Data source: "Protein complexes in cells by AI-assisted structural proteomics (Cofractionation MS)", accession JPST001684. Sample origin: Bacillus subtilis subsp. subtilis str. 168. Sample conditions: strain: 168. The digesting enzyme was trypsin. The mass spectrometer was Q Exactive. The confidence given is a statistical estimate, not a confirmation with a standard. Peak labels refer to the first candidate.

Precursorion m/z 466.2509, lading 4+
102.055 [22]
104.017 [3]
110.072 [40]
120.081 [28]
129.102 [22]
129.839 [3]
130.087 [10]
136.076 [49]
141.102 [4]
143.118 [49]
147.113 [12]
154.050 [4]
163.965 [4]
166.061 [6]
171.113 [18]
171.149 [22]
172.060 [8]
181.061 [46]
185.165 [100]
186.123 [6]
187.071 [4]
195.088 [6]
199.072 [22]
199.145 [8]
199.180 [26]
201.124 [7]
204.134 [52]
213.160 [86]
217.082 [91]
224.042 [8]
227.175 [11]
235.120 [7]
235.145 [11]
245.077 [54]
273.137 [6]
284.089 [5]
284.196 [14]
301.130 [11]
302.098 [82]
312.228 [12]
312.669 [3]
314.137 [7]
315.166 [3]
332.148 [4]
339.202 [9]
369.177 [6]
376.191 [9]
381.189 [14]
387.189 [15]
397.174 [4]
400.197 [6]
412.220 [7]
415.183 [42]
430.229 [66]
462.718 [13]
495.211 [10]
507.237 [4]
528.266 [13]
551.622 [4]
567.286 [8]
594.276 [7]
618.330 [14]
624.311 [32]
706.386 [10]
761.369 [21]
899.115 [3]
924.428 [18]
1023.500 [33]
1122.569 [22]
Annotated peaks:
102.055 → imm(E)
110.072 → imm(H)
129.102 → y1-H2O
130.087 → y1-NH3
136.076 → imm(Y)
143.118 → int(GL-CO)
147.113 → y1
171.113 → int(GL)
171.149 → int(VV-CO)
185.165 → int(IV-CO)
186.123 → y2-H2O
187.071 → int(EG)
195.088 → int(HG)
199.145 → int(VV)
199.180 → int(LI-CO)
204.134 → y2
213.160 → int(IV)
217.082 → a2
227.175 → int(LI)
235.120 → int(HP)
245.077 → b2
273.137 → int(YH-CO)
284.089 → b3-H2O
284.196 → int(GLI)
301.130 → int(YH)
302.098 → b3
312.228 → int(VLV)
315.166 → y3-H2O
332.148 → int(HGH)
381.189 → y7++
387.189 → a4
397.174 → b4-H2O
400.197 → int(VYH)
412.220 → y4-H2O
415.183 → b4
430.229 → y4
462.718 → y8++
495.211 → int(YHGH)
528.266 → b5
567.286 → y5
618.330 → y11++
624.311 → y6
761.369 → y7
924.428 → y8
1023.500 → y9
1122.569 → y10
What it could be:
- DEGLIVLVVYHGHPEGK - confident, 99%
Modifications: none
Calculated monoisotopic mass: 1860.9734 Da
Precursor mass error: +0.6 ppm
Residues whose order the peaks leave open: D1-E2, P14-E15